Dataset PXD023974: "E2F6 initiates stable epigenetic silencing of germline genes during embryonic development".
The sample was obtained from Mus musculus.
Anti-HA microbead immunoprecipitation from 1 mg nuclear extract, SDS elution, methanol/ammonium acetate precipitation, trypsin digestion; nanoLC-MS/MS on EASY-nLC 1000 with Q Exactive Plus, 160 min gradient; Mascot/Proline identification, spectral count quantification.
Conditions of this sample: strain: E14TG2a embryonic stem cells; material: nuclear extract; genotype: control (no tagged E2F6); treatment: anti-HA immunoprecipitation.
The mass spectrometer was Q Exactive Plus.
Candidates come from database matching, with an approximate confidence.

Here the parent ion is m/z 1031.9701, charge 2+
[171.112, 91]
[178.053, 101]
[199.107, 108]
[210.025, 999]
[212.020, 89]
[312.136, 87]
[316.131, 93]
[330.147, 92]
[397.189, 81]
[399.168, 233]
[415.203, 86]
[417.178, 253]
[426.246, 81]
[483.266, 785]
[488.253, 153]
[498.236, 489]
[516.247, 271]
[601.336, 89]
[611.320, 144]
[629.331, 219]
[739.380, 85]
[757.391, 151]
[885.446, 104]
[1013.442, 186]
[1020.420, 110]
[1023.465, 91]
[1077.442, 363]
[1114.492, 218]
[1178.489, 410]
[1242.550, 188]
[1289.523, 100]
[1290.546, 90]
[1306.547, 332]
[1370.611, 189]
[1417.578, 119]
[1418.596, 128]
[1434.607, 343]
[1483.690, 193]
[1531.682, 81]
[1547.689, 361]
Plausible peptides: {"TPMSVLQQTGGSM[Oxidation]MDGPGPR": "possible", "TPMSVLQQTGGSMM[Oxidation]DGPGPR": "possible"}
Same sequence; the site is what is uncertain.
Fragment annotation, assuming the first:
[171.112, 91] (a2)
[178.053, 101] (unassigned)
[199.107, 108] (b2)
[210.025, 999] (unassigned)
[212.020, 89] (unassigned)
[312.136, 87] (b3-18)
[316.131, 93] (int(PMS))
[330.147, 92] (b3)
[397.189, 81] (unassigned)
[399.168, 233] (b4-18)
[415.203, 86] (int(PMSV))
[417.178, 253] (b4)
[426.246, 81] (y4)
[483.266, 785] (y5)
[488.253, 153] (a5)
[498.236, 489] (b5-18)
[516.247, 271] (b5)
[601.336, 89] (a6)
[611.320, 144] (b6-18)
[629.331, 219] (b6)
[739.380, 85] (b7-18)
[757.391, 151] (b7)
[885.446, 104] (b8)
[1013.442, 186] (y11-64)
[1020.420, 110] (y10)
[1023.465, 91] (unassigned)
[1077.442, 363] (y11)
[1114.492, 218] (y12-64)
[1178.489, 410] (y12)
[1242.550, 188] (y13-64)
[1289.523, 100] (y13-17)
[1290.546, 90] (y13-17 isotope)
[1306.547, 332] (y13)
[1370.611, 189] (y14-64)
[1417.578, 119] (y14-17)
[1418.596, 128] (y14-17 isotope)
[1434.607, 343] (y14)
[1483.690, 193] (y15-64)
[1531.682, 81] (unassigned)
[1547.689, 361] (y15)